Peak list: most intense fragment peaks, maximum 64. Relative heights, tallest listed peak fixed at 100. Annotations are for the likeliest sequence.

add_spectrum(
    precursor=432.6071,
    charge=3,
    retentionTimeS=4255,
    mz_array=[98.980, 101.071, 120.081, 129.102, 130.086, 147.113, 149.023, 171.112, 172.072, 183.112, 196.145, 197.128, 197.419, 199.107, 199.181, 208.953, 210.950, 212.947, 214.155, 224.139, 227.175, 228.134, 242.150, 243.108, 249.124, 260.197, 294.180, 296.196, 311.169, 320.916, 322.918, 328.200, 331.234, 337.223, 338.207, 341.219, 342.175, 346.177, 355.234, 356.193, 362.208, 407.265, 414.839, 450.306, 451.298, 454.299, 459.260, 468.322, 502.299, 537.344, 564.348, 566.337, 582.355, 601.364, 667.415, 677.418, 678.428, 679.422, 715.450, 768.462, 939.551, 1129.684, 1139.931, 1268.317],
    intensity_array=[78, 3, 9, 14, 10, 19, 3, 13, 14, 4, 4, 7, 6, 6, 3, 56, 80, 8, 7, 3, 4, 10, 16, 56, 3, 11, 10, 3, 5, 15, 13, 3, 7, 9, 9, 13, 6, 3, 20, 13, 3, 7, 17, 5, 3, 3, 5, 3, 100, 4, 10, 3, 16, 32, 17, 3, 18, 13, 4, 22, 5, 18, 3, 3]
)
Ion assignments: y1+ +K at 147.113; y2+ +I at 260.197; y3+ +A at 331.234; y5+ +GN at 502.299; y6+ +V at 601.364; b2+ +QI at 242.150; b3+ +I at 355.234; b4+ +L at 468.322; b5+ +N at 582.355; y1-H2O+ at 129.102; y1-NH3+ at 130.086; b2-H2O+ at 224.139; b3-H2O+ at 337.223; b3-NH3+ at 338.207; b4-H2O+ at 450.306; b5-H2O+ at 564.348; a1+ at 101.071; a2+ at 214.155; int. GNA at 243.108; int. ILN at 341.219; int. VGNA at 342.175; int. GNAI at 356.193; int. IILN at 454.299
Best candidate: QIILNLVGNAIK (confidence 99%)
Precursor mass error: +1.7 ppm | Share of listed intensity explained: 43% | Cleavages seen: 9 of 11 | Organism: Sordaria macrospora | Precursor neutral mass: 1294.799 Da

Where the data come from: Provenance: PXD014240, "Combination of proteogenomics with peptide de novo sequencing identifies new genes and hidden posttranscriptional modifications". Sample: Sordaria macrospora. The sample: strain: R19027 (wild type); genotype: wild type; genome: PRJNA391581; material: mycelium; time: 7 days; medium: BMM liquid medium; method: trypsin digestion, pH 8. enzyme=trypsin.